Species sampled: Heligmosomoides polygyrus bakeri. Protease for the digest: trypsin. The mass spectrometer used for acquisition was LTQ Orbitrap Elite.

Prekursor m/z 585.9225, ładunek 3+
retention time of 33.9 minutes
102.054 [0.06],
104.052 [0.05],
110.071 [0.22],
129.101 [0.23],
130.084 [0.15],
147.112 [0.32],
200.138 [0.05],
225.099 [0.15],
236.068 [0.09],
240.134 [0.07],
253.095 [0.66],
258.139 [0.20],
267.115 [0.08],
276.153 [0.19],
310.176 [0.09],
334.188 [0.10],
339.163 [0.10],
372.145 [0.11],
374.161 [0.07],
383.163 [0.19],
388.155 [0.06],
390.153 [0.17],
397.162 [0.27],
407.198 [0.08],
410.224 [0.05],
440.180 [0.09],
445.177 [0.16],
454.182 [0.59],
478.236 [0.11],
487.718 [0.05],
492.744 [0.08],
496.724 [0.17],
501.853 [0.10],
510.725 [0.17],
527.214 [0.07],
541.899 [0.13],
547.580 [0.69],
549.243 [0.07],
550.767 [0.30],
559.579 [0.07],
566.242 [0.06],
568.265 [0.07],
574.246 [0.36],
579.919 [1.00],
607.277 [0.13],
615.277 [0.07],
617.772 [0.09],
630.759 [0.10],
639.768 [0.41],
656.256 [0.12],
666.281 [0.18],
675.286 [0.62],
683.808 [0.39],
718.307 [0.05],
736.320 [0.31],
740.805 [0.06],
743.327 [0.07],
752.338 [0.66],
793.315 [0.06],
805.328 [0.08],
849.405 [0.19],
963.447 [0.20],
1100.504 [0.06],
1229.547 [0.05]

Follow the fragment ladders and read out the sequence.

The 3+ precursor ion, m/z 585.9225, has neutral mass 1754.746 Da.

y ions in order from the C-terminus, measured from water plus a proton (19.018):
y1 147.112: +128.094 = K
y2 276.153: +129.041 = E
y3 407.198: +131.045 = M
y4 478.236: +71.038 = A
y5 607.277: +129.041 = E
y6 736.320: +129.043 = E
y7 849.405: +113.085 = L/I
y8 963.447: +114.042 = N
y9 1100.504: +137.057 = H
y10 1229.547: +129.043 = E
Step from the final y ion to the whole peptide (MH+): 526.21 = unidentified residues

The b ions, taken from the N-terminus, build up from a proton (1.007):
b2 253.095: +252.088 = a mass that would fit D + H
b3 390.153: +137.058 = H
b4 527.214: +137.061 = H
b5 656.256: +129.042 = E
b6 793.315: +137.059 = H

Putting the steps together: (252.088 Da)HHEHNLEEAMEK. This is not a full sequence. I and L are not distinguished.

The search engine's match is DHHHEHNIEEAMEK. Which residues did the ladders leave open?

252.088 = DH (calculated 252.086)
Its calculated mass is 1754.743 Da, and the precursor gives 1754.746.

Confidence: near certain
Peak labels: 579.919 precursor-H2O(3+) | 547.580 y13(3+) | 752.338 y12(2+) | 253.095 b2 | 675.286 b11(2+) | 454.182 b7(2+) | 639.768 b10(2+) | 683.808 y11(2+) | 147.112 y1 | 736.320 y6 | 397.162 b6(2+) | 110.071 H immonium | 963.447 y8 | 276.153 y2 | 849.405 y7 | 666.281 b11-H2O(2+) | 510.725 b8(2+) | 390.153 b3 | 445.177 b7-H2O(2+) | 225.099 a2 | 607.277 y5 | 656.256 b5 | 478.236 y4 | 372.145 b3-H2O | 630.759 b10-H2O(2+) | 805.328 b13(2+) | 407.198 y3 | 615.277 y10(2+) | 743.327 y12-H2O(2+) | 527.214 b4 | 740.805 b12(2+) | 102.054 E immonium | 1100.504 y9 | 388.155 b6-H2O(2+) | 793.315 b6 | 566.242 b9-H2O(2+) | 1229.547 y10 | 718.307 y6-H2O | 104.052 M immonium